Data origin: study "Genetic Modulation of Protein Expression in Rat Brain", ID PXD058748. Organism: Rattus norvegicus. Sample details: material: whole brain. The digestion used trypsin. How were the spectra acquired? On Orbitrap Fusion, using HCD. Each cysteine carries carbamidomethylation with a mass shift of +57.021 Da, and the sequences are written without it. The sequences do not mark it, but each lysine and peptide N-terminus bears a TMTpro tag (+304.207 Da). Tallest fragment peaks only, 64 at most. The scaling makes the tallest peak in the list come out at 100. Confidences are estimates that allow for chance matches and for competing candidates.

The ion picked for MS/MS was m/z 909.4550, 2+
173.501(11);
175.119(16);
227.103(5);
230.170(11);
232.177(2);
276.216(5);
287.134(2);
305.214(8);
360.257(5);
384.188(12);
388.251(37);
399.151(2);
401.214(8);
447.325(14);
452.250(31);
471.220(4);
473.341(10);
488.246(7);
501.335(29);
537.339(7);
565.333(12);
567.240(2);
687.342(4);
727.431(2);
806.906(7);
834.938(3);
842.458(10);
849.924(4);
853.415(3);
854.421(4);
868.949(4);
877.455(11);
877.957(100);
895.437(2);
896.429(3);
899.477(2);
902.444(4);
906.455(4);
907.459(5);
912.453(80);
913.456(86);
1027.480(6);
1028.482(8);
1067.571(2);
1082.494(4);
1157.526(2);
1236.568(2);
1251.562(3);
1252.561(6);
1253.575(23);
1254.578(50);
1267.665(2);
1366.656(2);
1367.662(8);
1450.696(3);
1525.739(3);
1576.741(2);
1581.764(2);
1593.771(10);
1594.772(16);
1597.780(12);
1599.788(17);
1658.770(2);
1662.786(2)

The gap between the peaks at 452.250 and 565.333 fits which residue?
For a gap of 113.083, the match is leucine or isoleucine (L/I), with residue mass 113.084.

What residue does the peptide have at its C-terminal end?
R (arginine).

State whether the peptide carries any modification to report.
Yes, this peptide has oxidation on M1.

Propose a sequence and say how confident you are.
M(ox)IPEDGPAAQSPER
Probability: 0.99

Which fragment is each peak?
y9 13C	913.456
y9	912.453
b1	452.250
b2-64	501.335
y12	1253.575
y1	175.119
b2	565.333
y3-17	384.188
precursor-64^2+	877.455
b5-64	842.458
tag ion	305.214
y3	401.214
y10 13C	1028.482
a2	537.339
y4	488.246
y10	1027.480
y4-17	471.220
b5	906.455
y6	687.342
y13	1366.656
b8-64	1067.571
b4-64	727.431
PEDGPA internal	567.240
PEDG internal	399.151
b6-64	899.477
y2-17	287.134

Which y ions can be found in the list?
y1, y3, y4, y6, y9, y10, y12 and y13.

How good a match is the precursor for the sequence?
The m/z should be 909.4548 in theory, so the error is +0.2 ppm.

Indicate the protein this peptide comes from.
2-oxoglutarate dehydrogenase-like, mitochondrial (Ogdhl, D3ZQD3), residues 870 to 883.

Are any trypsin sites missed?
Missed sites: 0.